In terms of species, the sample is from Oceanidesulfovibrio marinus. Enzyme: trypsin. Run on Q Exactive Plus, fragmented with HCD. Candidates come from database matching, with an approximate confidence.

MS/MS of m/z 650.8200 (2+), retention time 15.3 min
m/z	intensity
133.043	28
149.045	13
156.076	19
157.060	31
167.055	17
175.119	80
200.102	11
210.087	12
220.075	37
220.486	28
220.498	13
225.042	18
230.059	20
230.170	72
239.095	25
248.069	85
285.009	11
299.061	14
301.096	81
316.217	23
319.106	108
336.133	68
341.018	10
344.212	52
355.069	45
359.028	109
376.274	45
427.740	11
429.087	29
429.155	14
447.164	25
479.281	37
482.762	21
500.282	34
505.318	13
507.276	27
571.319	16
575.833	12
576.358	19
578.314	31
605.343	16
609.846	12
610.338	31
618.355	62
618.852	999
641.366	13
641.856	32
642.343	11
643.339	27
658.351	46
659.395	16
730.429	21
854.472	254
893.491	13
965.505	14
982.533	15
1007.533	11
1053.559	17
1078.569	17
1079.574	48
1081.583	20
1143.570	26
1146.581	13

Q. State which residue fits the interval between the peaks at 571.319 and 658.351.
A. The gap amounts to 87.032; the matching residue is serine (S) at residue mass 87.032.

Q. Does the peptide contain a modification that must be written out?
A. Yes. Mods: carbamidomethylation on C1.

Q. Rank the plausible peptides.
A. C[+57.0215]SAQPVSAPLDR
Confidence: very strong
Other contenders: n/a

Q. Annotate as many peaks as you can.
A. 854.472: y_8, 319.106: b_3, 248.069: b_2, 301.096: b_3-H2O, 175.119: y_1, 658.351: y_6, 220.075: a_2, 500.282: y_4, 133.043: a_1, 447.164: b_4, 482.762: y_9-H2O²⁺, 230.059: b_2-H2O, 1053.559: y_10, 571.319: y_5, 982.533: y_9, 429.155: b_4-H2O, 965.505: y_9-NH3, 427.740: y_8²⁺

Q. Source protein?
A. 2-oxoacid:acceptor oxidoreductase subunit alpha (E8L03_01995, A0ABX6NB06), residues 57 to 68; the same sequence is also encoded elsewhere (other genes: 1).

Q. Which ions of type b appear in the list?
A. b2, b3 and b4.

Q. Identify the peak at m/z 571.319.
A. Peak at m/z 571.319, assigned y_5: the last 5 residues (APLDR), charge 1+.